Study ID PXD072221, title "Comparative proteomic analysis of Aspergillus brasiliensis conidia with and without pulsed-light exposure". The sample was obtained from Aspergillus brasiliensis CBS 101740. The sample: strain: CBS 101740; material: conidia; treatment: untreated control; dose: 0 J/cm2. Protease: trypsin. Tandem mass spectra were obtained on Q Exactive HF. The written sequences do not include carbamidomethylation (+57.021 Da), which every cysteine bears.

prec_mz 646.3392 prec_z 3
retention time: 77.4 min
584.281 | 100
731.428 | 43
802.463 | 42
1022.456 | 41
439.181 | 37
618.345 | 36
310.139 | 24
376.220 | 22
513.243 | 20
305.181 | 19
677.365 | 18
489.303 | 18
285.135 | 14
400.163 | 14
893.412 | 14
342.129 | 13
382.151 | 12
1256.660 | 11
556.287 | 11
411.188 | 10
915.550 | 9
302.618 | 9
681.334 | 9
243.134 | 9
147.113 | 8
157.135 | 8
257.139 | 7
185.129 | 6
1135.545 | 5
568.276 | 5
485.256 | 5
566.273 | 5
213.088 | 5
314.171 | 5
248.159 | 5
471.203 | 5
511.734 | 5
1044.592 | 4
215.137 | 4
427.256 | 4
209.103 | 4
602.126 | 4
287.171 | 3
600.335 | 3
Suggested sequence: HFDIAPPDELALELAGTK
P(correct): 99%
Elemental formula: C88H137N21O28
Calculated monoisotopic mass: 1935.9942 Da
Precursor error: +0.8 ppm
Share of listed intensity explained: 95%
Bond coverage: 15 of 17
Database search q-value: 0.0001
Organism: Aspergillus brasiliensis
Neutral mass: 1935.996 Da
Residues the ladder does not order: H1-F2, P7-D8
Ion assignments: y1 (147.113), y2 (248.159), y3 (305.181), y4 (376.220), y5 (489.303), y6 (618.345), y7 (731.428), y8 (802.463), y9 (915.550), y10 (1044.592), y12 (1256.660), y13²⁺ (677.365), b2 (285.135), b3 (400.163), b4 (513.243), b5 (584.281), b6 (681.334), b8 (893.412), b9 (1022.456), b9²⁺ (511.734), b10 (1135.545), b10²⁺ (568.276), y3-H2O (287.171), y6-H2O (600.335), b3-H2O (382.151), b5-H2O (566.273), a2 (257.139), a5 (556.287), internal IA-CO (157.135), internal IA (185.129), internal PD (213.088), internal EL-CO (215.137), internal EL (243.134), internal PPD (310.139), internal ELA (314.171), internal PDE (342.129), internal ELAL (427.256), internal PPDE (439.181)